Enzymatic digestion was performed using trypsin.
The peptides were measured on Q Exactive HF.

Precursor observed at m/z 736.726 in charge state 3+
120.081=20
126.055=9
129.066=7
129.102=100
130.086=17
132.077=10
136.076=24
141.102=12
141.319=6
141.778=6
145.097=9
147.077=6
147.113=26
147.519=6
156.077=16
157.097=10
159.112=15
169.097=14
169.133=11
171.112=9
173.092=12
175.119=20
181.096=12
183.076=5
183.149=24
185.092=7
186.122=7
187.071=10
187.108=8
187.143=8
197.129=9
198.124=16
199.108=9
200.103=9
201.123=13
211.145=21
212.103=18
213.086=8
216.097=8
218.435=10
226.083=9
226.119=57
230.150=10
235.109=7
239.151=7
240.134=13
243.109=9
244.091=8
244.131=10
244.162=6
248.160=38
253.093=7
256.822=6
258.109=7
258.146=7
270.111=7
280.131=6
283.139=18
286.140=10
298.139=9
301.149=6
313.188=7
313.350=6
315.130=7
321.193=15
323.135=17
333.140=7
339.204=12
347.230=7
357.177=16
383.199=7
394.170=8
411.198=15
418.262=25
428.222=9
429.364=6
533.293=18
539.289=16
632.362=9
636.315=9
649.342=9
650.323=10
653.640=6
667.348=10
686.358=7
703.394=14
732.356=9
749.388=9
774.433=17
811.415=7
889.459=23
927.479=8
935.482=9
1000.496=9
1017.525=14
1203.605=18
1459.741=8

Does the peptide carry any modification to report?
None to report.

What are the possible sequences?
LPQPNAQKQSVQDAAVDAVTK, confident

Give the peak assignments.
147.113 -> y1 | 248.160 -> y2 | 347.230 -> y3 | 418.262 -> y4 | 533.293 -> y5 | 632.362 -> y6 | 703.394 -> y7 | 774.433 -> y8 | 889.459 -> y9 | 1017.525 -> y10 | 1203.605 -> y12 | 935.482 -> y18++ | 211.145 -> b2 | 339.204 -> b3 | 749.388 -> b7 | 129.102 -> y1-H2O | 130.086 -> y1-NH3 | 230.150 -> y2-H2O | 201.123 -> y4-NH3++ | 258.146 -> y5-H2O++ | 1000.496 -> y10-NH3 | 321.193 -> b3-H2O | 732.356 -> b7-NH3 | 183.149 -> a2 | 258.109 -> DAA internal | 283.139 -> PNA internal | 286.140 -> AVD internal | 315.130 -> QDA internal | 357.177 -> DAAV internal | 411.198 -> QPNA internal | 667.348 -> PNAQKQ internal

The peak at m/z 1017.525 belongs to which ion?
Assignment for m/z 1017.525: y10, i.e. the last 10 residues (QDAAVDAVTK), charge 1+.

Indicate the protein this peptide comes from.
Protein LSM14 homolog B (ALT_8032, A0AAN4PQC4, Aspergillus lentulus), residues 361 to 381; number of other genes with the same peptide: 3.

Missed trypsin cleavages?
1, after K8.

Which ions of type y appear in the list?
y1, y2, y3, y4, y5, y6, y7, y8, y9, y10, y12 and y18.